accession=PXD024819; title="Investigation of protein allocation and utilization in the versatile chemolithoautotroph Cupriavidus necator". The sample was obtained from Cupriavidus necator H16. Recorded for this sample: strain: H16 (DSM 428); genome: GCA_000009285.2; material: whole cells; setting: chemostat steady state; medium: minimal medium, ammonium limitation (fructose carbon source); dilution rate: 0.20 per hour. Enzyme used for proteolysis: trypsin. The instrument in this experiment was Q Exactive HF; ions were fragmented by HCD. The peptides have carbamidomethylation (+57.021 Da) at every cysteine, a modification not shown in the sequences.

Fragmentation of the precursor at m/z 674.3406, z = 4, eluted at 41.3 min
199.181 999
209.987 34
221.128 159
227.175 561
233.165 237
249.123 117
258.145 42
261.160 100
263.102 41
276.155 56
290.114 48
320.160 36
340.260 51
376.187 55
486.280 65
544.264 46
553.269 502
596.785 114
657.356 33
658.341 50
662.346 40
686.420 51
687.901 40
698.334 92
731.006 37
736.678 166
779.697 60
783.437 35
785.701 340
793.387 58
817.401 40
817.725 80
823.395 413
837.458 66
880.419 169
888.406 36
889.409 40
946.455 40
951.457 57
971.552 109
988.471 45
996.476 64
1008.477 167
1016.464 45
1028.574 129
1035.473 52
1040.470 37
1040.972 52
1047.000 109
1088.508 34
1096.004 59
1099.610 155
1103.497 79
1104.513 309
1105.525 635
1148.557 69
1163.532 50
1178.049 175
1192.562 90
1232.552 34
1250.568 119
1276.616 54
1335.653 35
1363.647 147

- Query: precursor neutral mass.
  Applying (m/z − 1.00728) × 4 yields 2693.333 Da.

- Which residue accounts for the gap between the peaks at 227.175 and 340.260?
  With a residue mass of 113.084, leucine or isoleucine (L/I) matches the gap of 113.085.

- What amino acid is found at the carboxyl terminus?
  That is lysine (K).

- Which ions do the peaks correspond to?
  276.16  y2 +EK
662.35  y5 +TRE
793.39  y6 +M
880.42  y7 +S
951.46  y8 +A
1008.48  y9 +G
1105.53  y10 +P
553.27  y10 2+
1192.56  y11 +S
596.79  y11 2+
889.41  y16 2+
996.48  y18 2+ +TL
1047.00  y19 2+ +T
698.33  y19 3+
1104.51  y20 2+ +D
736.68  y20 3+
1178.05  y21 2+ +F
785.70  y21 3+
823.40  y22 3+ +I
227.18  b2 +LI
340.26  b3 +I
258.15  y2-H2O
1088.51  y10-NH3
1096.00  y20-NH3 2+
199.18  a2
233.17  int IF-CO
261.16  int IF
263.10  int FD
376.19  int IFD

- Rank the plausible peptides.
  LIIFDTTLRDGEQSPGASMTREEK
Certainty: 99%